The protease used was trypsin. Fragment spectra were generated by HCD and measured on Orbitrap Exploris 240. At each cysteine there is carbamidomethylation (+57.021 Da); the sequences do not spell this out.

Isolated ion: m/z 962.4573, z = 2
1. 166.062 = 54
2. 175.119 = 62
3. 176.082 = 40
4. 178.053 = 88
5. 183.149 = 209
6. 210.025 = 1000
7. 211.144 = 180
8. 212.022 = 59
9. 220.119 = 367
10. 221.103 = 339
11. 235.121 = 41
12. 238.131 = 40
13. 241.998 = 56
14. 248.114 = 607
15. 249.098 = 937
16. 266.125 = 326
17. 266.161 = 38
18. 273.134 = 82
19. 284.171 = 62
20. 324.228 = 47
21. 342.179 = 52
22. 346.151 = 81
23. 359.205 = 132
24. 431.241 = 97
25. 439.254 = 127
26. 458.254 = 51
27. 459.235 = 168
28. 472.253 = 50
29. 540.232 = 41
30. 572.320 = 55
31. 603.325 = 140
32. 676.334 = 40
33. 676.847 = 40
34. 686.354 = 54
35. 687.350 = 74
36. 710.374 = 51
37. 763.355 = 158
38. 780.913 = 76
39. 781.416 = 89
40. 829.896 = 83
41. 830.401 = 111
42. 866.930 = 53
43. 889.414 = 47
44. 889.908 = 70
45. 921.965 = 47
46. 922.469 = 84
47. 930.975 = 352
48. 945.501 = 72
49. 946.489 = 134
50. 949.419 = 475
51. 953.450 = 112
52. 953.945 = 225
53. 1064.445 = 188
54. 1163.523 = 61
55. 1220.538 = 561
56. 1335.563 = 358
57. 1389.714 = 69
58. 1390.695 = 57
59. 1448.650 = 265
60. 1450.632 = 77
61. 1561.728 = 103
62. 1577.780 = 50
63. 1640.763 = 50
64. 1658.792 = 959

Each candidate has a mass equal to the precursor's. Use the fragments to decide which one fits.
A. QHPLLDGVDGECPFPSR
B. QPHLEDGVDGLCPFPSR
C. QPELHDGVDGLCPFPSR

A, which is QHPLLDGVDGECPFPSR. Matched b and y ions by option: 14 for A, 6 for B and 4 for C.

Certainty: firm
Peak labels: 175.12 is y1+; 183.15 is internal PL-CO; 211.14 is internal PL; 235.12 is internal HP; 238.13 is a2+; 248.11 is b2-H2O+; 249.10 is b2-NH3+; 266.13 is b2+; 324.23 is internal PLL; 342.18 is y3-NH3+; 346.15 is b3-NH3+; 359.21 is y3+; 439.25 is internal PLLD; 458.25 is b4-H2O+; 459.24 is b4-NH3+; 572.32 is b5-NH3+; 603.33 is y5+; 687.35 is b6-NH3+; 763.36 is y6+; 829.90 is y15++; 830.40 is y15++ M+1; 889.41 is y16-H2O++; 889.91 is y16-NH3++; 949.42 is y8+; 953.45 is prec-H2O++; 953.95 is prec-NH3++; 1064.45 is y9+; 1163.52 is y10+; 1220.54 is y11+; 1335.56 is y12+; 1448.65 is y13+; 1561.73 is y14+; 1640.76 is y15-H2O+; 1658.79 is y15+